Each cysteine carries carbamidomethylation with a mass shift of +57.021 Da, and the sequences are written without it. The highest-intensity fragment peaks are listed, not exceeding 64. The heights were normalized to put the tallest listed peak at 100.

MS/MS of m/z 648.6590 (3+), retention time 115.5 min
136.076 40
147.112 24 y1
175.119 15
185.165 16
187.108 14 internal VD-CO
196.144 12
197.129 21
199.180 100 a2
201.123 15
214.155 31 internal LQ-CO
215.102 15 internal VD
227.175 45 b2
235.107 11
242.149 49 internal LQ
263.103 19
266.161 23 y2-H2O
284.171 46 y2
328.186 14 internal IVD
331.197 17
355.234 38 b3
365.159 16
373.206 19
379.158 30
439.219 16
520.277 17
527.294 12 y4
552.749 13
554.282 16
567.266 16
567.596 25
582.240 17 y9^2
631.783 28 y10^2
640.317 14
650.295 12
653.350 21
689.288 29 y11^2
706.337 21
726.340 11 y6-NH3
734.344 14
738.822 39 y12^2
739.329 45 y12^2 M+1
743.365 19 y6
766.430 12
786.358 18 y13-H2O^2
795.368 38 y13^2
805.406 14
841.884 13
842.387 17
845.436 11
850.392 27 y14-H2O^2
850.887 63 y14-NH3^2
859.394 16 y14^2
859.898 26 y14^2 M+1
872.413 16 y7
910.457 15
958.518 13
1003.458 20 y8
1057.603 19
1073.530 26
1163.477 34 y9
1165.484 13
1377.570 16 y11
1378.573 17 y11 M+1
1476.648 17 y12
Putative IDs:
1) ILQIVDVCMESEKDHK | secure, 99%
Modifications: only the fixed ones
Molecular formula: C82H138N22O28S2
Theoretical neutral mass: 1942.9492 Da
Backbone bonds with an ion: 12 of 15
Source protein: Probable ATP-dependent RNA helicase DDX17 (DDX17, Q92841)
Organism: Homo sapiens

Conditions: The origin of the sample is Homo sapiens. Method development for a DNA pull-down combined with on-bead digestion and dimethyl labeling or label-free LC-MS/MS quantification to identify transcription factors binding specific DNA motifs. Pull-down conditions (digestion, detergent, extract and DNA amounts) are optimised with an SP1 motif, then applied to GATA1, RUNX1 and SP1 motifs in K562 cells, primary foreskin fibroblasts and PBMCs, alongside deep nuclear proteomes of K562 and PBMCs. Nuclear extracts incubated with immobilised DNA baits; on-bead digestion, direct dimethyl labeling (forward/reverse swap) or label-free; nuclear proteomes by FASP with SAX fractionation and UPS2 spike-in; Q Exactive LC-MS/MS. Sample conditions: material: peripheral blood mononuclear cell nuclear extract; treatment: none (nuclear proteome); extract: nuclear extract, FASP digest; method: label-free, SAX fractionation; fraction: SAX pH 6. The technique used to fragment the peptides was HCD.